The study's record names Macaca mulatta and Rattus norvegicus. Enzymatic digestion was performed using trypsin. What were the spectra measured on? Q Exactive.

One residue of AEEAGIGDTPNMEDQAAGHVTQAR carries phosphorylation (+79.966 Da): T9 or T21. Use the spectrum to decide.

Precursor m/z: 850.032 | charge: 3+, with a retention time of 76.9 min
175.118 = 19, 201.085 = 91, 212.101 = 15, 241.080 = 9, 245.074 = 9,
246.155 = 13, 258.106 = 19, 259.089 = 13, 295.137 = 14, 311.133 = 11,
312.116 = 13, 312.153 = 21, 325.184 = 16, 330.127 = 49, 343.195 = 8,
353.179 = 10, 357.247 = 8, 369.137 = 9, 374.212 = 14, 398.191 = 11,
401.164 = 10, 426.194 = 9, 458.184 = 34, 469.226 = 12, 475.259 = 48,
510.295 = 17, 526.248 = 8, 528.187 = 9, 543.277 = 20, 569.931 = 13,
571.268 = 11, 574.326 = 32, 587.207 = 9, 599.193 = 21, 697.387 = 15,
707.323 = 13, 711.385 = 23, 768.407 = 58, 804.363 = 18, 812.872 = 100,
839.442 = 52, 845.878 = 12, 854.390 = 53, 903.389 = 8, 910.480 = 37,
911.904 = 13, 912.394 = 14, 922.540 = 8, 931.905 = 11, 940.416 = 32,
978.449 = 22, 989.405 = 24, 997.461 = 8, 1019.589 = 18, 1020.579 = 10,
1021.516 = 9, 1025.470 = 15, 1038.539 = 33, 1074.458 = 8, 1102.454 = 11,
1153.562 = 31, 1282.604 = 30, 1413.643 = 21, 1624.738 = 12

T9 bears the modification, and the peptide is AEEAGIGDT[Phospho]PNMEDQAAGHVTQAR. y7 at 768.407, y15++ at 812.872 and y8 at 839.442: consistent with T9, not with T21.

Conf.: 99%
Marked peaks: 175.118 y1 | 201.085 b2 | 212.101 int(PN) | 241.080 int(EE-H2O) | 245.074 int(ED) | 246.155 y2 | 258.106 int(EAG) | 259.089 int(EE) | 312.116 b3-H2O | 330.127 b3 | 374.212 y3 | 401.164 b4 | 458.184 b5 | 475.259 y4 | 543.277 a6 | 571.268 b6 | 574.326 y5 | 587.207 int(PNMED) | 707.323 y13++ | 711.385 y6 | 768.407 y7 | 804.363 y15-NH3++ | 812.872 y15++ | 839.442 y8 | 854.390 y16-H3PO4++ | 910.480 y9 | 911.904 y17-H3PO4++ | 940.416 y18-H3PO4++ | 989.405 y18++ | 1021.516 y10-NH3 | 1025.470 y20-H3PO4++ | 1038.539 y10 | 1074.458 y20++ | 1153.562 y11 | 1282.604 y12 | 1413.643 y13 | 1624.738 y15